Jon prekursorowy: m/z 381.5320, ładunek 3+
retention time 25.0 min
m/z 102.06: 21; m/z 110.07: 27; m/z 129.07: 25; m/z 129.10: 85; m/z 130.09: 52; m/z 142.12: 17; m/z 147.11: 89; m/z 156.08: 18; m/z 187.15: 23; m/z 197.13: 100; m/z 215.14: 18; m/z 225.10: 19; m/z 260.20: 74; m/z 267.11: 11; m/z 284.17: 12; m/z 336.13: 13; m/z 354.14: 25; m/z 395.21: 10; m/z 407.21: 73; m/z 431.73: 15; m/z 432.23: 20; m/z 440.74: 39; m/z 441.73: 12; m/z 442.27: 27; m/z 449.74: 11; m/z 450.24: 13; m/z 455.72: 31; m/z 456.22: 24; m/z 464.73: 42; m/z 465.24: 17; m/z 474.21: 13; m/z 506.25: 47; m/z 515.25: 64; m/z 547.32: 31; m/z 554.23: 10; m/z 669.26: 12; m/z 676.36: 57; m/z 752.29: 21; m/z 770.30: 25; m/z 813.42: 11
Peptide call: HESETIDALK [fairly confident, 90%]
PTMs: none
Formula: C48H79N13O19
Theoretical neutral mass: 1141.5615 Da
Intensity explained: 30%
Cleavages seen: 4 of 9
From protein: 5-methyltetrahydropteroyltriglutamate--homocysteine methyltransferase (metE, A0A1D2LUW5)
Protein positions: 738-747
Measured neutral mass: 1141.574 Da
Order not shown by the fragments: H1-E2, E4-A8
Fragment ions:
m/z 102.06: 21 none; m/z 110.07: 27 Imm-H; m/z 129.07: 25 none; m/z 129.10: 85 y1-H2O; m/z 130.09: 52 y1-NH3; m/z 142.12: 17 none; m/z 147.11: 89 y1; m/z 156.08: 18 none; m/z 187.15: 23 none; m/z 197.13: 100 none; m/z 215.14: 18 none; m/z 225.10: 19 none; m/z 260.20: 74 y2; m/z 267.11: 11 b2; m/z 284.17: 12 none; m/z 336.13: 13 b3-H2O; m/z 354.14: 25 b3; m/z 395.21: 10 none; m/z 407.21: 73 none; m/z 431.73: 15 none; m/z 432.23: 20 none; m/z 440.74: 39 none; m/z 441.73: 12 none; m/z 442.27: 27 none; m/z 449.74: 11 none; m/z 450.24: 13 none; m/z 455.72: 31 none; m/z 456.22: 24 none; m/z 464.73: 42 none; m/z 465.24: 17 none; m/z 474.21: 13 none; m/z 506.25: 47 none; m/z 515.25: 64 none; m/z 547.32: 31 none; m/z 554.23: 10 none; m/z 669.26: 12 none; m/z 676.36: 57 none; m/z 752.29: 21 none; m/z 770.30: 25 none; m/z 813.42: 11 none

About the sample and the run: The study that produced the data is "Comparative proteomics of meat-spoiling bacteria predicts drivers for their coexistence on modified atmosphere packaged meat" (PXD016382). Experimental condition: material: bacterial cells; medium: meat simulation medium; time: exponential growth phase. Digest: trypsin. The instrument was Q Exactive HF-X, and the fragmentation method was HCD.